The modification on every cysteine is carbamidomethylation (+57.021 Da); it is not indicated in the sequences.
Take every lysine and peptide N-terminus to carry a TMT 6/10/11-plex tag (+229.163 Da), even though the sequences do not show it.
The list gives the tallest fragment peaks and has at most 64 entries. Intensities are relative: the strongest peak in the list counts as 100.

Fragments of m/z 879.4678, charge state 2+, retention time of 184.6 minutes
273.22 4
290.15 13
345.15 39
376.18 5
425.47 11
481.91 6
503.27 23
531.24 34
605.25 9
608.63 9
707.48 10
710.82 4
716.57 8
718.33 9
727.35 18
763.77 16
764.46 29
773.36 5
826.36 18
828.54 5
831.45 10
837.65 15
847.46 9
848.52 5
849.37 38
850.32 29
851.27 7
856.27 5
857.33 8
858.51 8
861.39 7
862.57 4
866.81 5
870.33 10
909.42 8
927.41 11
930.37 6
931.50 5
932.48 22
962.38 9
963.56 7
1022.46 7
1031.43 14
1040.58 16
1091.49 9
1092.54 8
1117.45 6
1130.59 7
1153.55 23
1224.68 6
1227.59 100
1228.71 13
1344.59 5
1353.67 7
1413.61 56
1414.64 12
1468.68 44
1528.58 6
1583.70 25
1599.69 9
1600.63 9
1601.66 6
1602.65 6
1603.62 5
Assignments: [(290.15, "y2"), (345.15, "b1"), (503.27, "a2"), (531.24, "b2"), (605.25, "y5"), (707.48, "y12²⁺"), (718.33, "y6"), (727.35, "b4"), (826.36, "b5"), (831.45, "y7"), (870.33, "p-H2O²⁺"), (909.42, "b6-H2O"), (927.41, "b6"), (932.48, "y8"), (1022.46, "b7-H2O"), (1031.43, "y9"), (1040.58, "b7"), (1130.59, "y10"), (1153.55, "b8"), (1224.68, "b9"), (1227.59, "y11"), (1228.71, "y11 M+1"), (1353.67, "b10"), (1413.61, "y12"), (1414.64, "y12 M+1"), (1468.68, "b11"), (1583.70, "b12")]
Putative peptide: DWPVVTLIAEDDR
Confidence: 99%
Could also be: none
Formula: C76[13C]4H125N18[15N]O25; Theoretical neutral mass: 1756.9199 Da; Precursor error: +0.7 ppm; Bond coverage: 12 of 12; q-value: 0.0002; Protein: Ubiquitin thioesterase otulin (OTULIN, Q96BN8); Residues: 326-338; Taxon: Homo sapiens; Neutral mass: 1756.921 Da; Residues the ladder does not order: none

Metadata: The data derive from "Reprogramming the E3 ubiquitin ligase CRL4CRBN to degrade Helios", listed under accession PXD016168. The biological source of the sample is Homo sapiens. Conditions of this sample: run type: fraction series; strain: Jurkat; material: cells; health: T-cell acute lymphoblastic leukemia cell line; time: 4 hours; tmt channels: vehicle (DMSO) x3, ALV1 1 µM, ALV2 1 µM; fraction: 4. Proteins were digested with trypsin. Fragmentation was carried out by CID, with Orbitrap Fusion Lumos as the instrument. MS2 resolution: low (0.5 m/z tolerance).